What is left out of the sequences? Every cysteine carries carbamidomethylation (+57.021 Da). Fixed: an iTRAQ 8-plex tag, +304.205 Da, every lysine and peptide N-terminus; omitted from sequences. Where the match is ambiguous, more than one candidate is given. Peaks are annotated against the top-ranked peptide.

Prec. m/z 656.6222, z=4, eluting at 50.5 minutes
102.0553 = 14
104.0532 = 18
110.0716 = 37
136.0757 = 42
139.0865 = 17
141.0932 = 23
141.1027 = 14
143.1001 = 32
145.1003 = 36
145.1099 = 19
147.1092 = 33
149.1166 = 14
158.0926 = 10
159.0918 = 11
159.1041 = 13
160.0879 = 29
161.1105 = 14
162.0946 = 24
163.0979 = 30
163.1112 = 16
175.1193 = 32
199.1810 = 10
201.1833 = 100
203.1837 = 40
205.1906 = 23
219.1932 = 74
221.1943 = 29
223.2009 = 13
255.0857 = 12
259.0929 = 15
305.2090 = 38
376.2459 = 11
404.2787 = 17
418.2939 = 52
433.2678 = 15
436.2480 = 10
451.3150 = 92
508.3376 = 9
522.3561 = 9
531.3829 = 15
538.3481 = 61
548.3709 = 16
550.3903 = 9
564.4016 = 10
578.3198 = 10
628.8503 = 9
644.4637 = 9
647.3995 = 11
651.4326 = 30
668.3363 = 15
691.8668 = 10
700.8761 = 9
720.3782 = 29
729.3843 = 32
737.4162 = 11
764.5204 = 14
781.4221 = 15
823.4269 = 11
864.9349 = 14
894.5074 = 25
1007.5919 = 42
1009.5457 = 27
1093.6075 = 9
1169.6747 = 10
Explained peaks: immonium M = 104.0532, immonium H = 110.0716, whole tag = 305.2090, b1 = 433.2678, b5²⁺ = 436.2480, y1 = 451.3150, y2 = 538.3481, b9²⁺ = 578.3198, b10²⁺ = 628.8503, b3 = 647.3995, y3 = 651.4326, b12-H2O²⁺ = 691.8668, b12²⁺ = 700.8761, b13-H2O²⁺ = 720.3782, b13²⁺ = 729.3843, y4 = 764.5204, b15²⁺ = 823.4269, b16-H2O²⁺ = 864.9349
Peptide call: QLTHSLGGGTGSGMGTLLISK
Confidence: 0.50
Also possible: QLTHSLGGGTGSGMGTLLLSK, probability 0.50
The sequence fits with Ile and with Leu.

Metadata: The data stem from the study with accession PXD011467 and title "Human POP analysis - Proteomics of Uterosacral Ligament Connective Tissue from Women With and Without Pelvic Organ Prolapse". The sample was obtained from Homo sapiens. Recorded for this sample: material: uterosacral ligament connective tissue. Protease for the digest: trypsin. The instrument used was Q Exactive.